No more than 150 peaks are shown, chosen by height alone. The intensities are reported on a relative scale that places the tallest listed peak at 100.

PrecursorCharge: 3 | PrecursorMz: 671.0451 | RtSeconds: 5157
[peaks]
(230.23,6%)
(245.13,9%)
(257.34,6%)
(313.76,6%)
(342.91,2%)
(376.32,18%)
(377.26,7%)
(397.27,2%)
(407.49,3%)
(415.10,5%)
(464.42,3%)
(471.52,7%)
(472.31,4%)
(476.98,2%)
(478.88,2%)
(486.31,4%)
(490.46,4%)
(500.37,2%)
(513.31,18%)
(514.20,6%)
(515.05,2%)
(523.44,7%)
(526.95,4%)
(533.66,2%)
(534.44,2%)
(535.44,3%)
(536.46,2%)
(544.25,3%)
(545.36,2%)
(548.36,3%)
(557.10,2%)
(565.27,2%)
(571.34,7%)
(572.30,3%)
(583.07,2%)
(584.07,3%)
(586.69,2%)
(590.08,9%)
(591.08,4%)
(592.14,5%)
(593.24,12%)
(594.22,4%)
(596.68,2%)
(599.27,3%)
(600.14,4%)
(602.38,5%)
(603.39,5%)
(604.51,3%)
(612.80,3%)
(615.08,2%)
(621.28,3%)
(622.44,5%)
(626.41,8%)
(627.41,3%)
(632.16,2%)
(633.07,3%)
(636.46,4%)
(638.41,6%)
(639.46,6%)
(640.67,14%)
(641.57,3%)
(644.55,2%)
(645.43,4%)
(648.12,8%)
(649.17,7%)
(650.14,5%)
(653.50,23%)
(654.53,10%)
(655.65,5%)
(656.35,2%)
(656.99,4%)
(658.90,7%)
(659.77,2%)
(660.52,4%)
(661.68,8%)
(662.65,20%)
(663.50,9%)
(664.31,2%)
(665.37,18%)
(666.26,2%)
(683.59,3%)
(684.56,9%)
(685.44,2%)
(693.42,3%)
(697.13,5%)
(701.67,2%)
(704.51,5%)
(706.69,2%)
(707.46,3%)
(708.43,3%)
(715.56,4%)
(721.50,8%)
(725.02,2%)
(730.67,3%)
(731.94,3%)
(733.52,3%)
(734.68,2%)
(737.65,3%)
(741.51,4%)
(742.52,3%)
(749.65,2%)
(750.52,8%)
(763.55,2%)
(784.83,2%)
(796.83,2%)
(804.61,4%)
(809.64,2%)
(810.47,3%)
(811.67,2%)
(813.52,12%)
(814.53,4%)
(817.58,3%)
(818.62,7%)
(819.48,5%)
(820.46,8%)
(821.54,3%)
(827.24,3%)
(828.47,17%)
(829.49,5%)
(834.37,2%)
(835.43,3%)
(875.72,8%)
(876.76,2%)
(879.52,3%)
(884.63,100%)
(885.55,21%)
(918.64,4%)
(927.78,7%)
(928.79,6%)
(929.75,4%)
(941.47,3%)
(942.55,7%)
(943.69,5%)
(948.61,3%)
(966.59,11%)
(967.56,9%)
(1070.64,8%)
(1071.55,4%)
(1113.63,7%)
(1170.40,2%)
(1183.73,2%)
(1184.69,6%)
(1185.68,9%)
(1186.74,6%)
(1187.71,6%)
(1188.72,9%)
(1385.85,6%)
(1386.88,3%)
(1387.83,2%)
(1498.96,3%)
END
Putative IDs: {"(+229.16)-NVQLEEQISDLHK(+229.16)": "confident, 99%"}
Chemical formula: C82[13C]8H149N21[15N]2O28
Precursor mass error: -0.8 ppm
Cleavages seen: 9 of 12
Organism: Homo sapiens
Order not fixed by the main ion series: N1-Q3, L4-E5
Assignments: y1 (376.32) | y2 (513.31) | p-H2O+++ (665.37) | y5 (828.47) | b5 (813.52) | b4 or b10-H2O++ (684.56) | y3 (626.41) | b7 (1070.64) | b6 (942.55) | y1 iso1 (377.26) | b3 (571.34) | y2 iso1 (514.20) | y5 iso1 (829.49) | b5 iso1 (814.53) | y4 (741.51) | b7 iso1 (1071.55) | b3 iso1 (572.30) | y3 iso1 (627.41) | b8 (1183.73)

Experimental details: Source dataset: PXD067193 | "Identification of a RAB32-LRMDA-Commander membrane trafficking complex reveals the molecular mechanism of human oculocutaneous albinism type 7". Origin (species): Homo sapiens. The protease used was trypsin. Ions fragmented via CID. Fragment tolerance: 0.5 m/z.